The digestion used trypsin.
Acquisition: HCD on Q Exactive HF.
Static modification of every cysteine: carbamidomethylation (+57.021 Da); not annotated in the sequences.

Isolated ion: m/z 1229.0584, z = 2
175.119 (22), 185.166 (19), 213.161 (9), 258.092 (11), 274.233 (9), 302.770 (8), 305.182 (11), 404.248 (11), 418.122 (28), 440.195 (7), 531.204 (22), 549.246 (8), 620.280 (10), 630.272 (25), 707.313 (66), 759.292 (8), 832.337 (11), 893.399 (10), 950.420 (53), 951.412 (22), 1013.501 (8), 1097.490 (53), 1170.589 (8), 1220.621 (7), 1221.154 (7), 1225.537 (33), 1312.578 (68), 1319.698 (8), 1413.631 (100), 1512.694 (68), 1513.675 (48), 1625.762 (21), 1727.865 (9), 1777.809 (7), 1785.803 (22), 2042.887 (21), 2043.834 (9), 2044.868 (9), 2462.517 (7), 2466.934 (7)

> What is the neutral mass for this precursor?
It comes to 2456.102 Da, via (m/z − 1.00728) × 2.

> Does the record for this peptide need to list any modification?
The answer is no.

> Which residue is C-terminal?
It is arginine (R).

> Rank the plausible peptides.
LVDSPCCIVTSQFGWSANMER (confident)

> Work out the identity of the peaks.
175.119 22 y(1)
185.166 19 a(2)
213.161 9 b(2)
258.092 11 int PC
274.233 9 n/a
302.770 8 n/a
305.182 11 n/a
404.248 11 n/a
418.122 28 int PCC
440.195 7 n/a
531.204 22 int PCCI
549.246 8 y(4)
620.280 10 y(5)
630.272 25 int PCCIV
707.313 66 y(6)
759.292 8 n/a
832.337 11 b(7)
893.399 10 y(7)
950.420 53 y(8)
951.412 22 n/a
1013.501 8 n/a
1097.490 53 y(9)
1170.589 8 n/a
1220.621 7 n/a
1221.154 7 n/a
1225.537 33 y(10)
1312.578 68 y(11)
1319.698 8 n/a
1413.631 100 y(12)
1512.694 68 y(13)
1513.675 48 n/a
1625.762 21 y(14)
1727.865 9 n/a
1777.809 7 n/a
1785.803 22 y(15)
2042.887 21 y(17)
2043.834 9 n/a
2044.868 9 n/a
2462.517 7 n/a
2466.934 7 n/a

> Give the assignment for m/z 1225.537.
The ion y(10) gives the peak at m/z 1225.537; it corresponds to the last 10 residues (QFGWSANMER), charge 1+.

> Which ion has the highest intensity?
What appears at m/z 1413.631 is y(12), namely the last 12 residues (TSQFGWSANMER), charge 1+.

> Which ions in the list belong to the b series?
b2 and b7.

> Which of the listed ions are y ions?
y1, y4, y5, y6, y7, y8, y9, y10, y11, y12, y13, y14, y15 and y17.